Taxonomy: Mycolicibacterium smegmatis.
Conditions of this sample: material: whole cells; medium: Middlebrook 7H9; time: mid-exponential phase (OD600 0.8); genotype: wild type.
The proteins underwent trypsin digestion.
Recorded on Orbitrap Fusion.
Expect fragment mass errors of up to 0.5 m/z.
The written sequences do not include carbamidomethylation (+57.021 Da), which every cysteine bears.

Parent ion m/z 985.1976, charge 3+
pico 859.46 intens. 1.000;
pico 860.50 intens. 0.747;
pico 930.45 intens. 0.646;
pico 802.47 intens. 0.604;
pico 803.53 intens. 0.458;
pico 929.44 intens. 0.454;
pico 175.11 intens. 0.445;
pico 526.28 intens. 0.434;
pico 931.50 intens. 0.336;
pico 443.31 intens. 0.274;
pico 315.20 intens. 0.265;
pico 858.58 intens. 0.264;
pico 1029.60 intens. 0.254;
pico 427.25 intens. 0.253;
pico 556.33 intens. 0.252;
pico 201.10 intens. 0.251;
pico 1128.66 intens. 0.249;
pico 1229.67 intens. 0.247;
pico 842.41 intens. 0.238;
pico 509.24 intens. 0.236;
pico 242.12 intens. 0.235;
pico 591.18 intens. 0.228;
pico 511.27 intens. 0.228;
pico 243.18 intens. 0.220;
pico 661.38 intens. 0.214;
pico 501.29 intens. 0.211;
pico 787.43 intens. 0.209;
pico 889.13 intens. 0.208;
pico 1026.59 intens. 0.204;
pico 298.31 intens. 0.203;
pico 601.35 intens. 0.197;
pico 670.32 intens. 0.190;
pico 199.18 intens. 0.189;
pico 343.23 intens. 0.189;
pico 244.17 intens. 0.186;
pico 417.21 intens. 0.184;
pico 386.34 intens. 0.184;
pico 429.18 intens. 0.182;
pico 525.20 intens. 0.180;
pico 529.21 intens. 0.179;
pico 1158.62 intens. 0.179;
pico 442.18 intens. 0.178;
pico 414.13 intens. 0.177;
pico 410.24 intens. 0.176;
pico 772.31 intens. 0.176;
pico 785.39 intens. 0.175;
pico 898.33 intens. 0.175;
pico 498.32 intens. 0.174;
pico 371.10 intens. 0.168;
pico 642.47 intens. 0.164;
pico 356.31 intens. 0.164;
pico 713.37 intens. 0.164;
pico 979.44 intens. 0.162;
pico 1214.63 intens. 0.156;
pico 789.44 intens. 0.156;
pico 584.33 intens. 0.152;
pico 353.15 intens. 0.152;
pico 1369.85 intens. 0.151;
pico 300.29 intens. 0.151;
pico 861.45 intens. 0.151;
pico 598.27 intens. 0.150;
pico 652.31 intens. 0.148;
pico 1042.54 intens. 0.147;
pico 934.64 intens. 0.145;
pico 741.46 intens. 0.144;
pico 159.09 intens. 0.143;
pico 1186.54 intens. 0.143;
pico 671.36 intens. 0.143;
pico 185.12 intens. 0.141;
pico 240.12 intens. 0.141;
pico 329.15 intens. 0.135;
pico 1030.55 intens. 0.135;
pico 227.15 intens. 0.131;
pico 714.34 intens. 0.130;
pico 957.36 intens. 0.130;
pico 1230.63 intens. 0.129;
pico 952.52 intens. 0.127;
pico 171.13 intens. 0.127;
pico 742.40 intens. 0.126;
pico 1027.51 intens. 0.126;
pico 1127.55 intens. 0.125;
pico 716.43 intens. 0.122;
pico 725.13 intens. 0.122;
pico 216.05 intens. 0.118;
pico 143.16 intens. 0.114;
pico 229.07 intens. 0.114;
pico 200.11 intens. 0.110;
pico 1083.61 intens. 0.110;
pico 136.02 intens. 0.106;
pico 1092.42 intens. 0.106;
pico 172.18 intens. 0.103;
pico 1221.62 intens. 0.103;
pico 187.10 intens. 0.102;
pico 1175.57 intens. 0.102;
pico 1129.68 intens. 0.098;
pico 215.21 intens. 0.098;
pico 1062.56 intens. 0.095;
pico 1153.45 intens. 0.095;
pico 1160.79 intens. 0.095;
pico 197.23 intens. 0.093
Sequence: ELAGWLATALTAADGIAVAEVAGPGFVNLR (confidence 0.99)
PTMs: none; Formula: C134H213N35O40; Precursor error: +0.0 ppm; Intensity explained: 32%; Cleavages seen: 14 of 29; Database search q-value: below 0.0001; Source protein: Arginine--tRNA ligase (argS, Q9X5M0); Position in protein: 63-92
Annotated peaks:
y8 859.46
y9 930.45
y7 802.47
y1 175.11
y9 13C 931.50
y10 1029.60
y12 1229.67
b8 842.41
y4 501.29
b10 1026.59
b6 670.32
a4 343.23
y11 1158.62
y16++ or y7-NH3 785.39
b4 371.10
p-H2O+++ 979.44
b4-H2O or y6++ 353.15
b6-H2O 652.31
b7 741.46
imm W 159.09
y10 13C 1030.55
y12 13C 1230.63
b10 13C 1027.51
b11 1127.55